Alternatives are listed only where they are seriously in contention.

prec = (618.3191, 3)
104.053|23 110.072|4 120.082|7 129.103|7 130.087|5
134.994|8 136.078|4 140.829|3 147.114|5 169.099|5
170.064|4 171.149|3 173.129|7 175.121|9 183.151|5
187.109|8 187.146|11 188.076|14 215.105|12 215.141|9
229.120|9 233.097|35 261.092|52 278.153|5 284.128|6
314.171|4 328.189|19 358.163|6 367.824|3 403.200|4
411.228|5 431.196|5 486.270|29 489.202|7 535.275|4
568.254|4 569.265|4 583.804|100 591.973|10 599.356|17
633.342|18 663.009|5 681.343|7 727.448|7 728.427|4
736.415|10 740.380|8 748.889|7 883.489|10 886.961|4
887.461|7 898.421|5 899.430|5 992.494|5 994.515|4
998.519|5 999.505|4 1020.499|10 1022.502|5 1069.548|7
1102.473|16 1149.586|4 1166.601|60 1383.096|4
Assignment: MEIDVVPADFHLPVDR
Match probability: 0.99
Bond coverage: 12 of 15
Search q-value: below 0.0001
Source protein: Uncharacterized protein (C3Y92_11400, A0A4V0YQX2)
Location: 1-16
Observed mass: 1851.935 Da
Order taken from the database: M1-E2, P13-D15
Fragment annotation: 175.121 = y1 | 486.270 = y4 | 599.356 = y5 | 736.415 = y6 | 883.489 = y7 | 998.519 = y8 | 1069.548 = y9 | 535.275 = y9²⁺ | 1166.601 = y10 | 583.804 = y10²⁺ | 633.342 = y11²⁺ | 740.380 = y13²⁺ | 261.092 = b2 | 489.202 = b4 | 1149.586 = y10-NH3 | 233.097 = a2 | 169.099 = PA internal | 187.109 = DV-CO internal | 215.105 = DV internal | 229.120 = ID internal | 284.128 = PAD internal | 314.171 = DVV internal | 328.189 = IDV internal | 358.163 = EID internal | 411.228 = DVVP internal | 431.196 = PADF internal | 568.254 = PADFH internal | 681.343 = PADFHL internal | 104.053 = M immonium | 110.072 = H immonium | 120.082 = F immonium

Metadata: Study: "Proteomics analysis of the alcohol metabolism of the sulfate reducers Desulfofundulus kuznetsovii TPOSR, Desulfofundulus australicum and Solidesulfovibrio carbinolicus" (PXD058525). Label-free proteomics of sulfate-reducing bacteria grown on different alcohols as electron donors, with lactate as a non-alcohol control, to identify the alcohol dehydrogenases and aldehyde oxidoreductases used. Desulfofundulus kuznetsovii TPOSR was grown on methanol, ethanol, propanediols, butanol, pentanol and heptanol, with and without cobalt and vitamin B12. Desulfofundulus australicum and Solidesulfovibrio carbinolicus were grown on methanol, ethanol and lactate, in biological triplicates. Conditions of this sample: material: cells; genotype: wild type; treatment: electron donor: methanol; dose: 20 mM; medium: sulfate basal medium with cobalt and vitamin B12; time: mid-exponential phase. Digestion enzyme: trypsin. Which instrument and fragmentation? Orbitrap Exploris 480 and HCD.